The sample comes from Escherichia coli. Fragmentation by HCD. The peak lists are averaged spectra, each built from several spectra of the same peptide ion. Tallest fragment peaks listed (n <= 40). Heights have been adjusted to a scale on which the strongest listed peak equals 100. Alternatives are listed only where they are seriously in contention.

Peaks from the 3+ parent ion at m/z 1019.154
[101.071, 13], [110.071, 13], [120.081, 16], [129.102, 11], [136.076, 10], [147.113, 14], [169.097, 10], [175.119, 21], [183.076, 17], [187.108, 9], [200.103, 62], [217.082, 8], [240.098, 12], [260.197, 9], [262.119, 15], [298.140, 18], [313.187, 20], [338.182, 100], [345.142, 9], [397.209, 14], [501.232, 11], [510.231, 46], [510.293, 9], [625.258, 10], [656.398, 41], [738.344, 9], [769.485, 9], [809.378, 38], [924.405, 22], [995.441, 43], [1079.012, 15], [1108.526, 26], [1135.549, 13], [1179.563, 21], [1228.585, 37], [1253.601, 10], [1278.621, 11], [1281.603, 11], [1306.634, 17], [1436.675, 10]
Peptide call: VSEQGVGELTASTPLQEQAIADALDGDYR, carrying a sodium ion in place of a proton (+21.982 Da) at an undetermined site (confidence 99%)
Source protein: Uncharacterized protein YfeY (yfeY, P76537)
Ions assigned:
[101.071, 13] [imm(Q)], [110.071, 13] [unassigned], [120.081, 16] [unassigned], [129.102, 11] [unassigned], [136.076, 10] [imm(Y)], [147.113, 14] [unassigned], [169.097, 10] [b2-18], [175.119, 21] [y1], [183.076, 17] [unassigned], [187.108, 9] [b2], [200.103, 62] [internal-QA], [217.082, 8] [internal-SE], [240.098, 12] [unassigned], [260.197, 9] [unassigned], [262.119, 15] [unassigned], [298.140, 18] [b3-18], [313.187, 20] [internal-QAI], [338.182, 100] [y2], [345.142, 9] [internal-SEQ], [397.209, 14] [unassigned], [501.232, 11] [b5], [510.231, 46] [y4], [510.293, 9] [unassigned], [625.258, 10] [y5], [656.398, 41] [unassigned], [738.344, 9] [y6], [769.485, 9] [unassigned], [809.378, 38] [y7], [924.405, 22] [y8], [995.441, 43] [y9], [1079.012, 15] [unassigned], [1108.526, 26] [y10], [1135.549, 13] [unassigned], [1179.563, 21] [y11], [1228.585, 37] [y23^2+], [1253.601, 10] [a13], [1278.621, 11] [unassigned], [1281.603, 11] [b13], [1306.634, 17] [y25^2+], [1436.675, 10] [y13]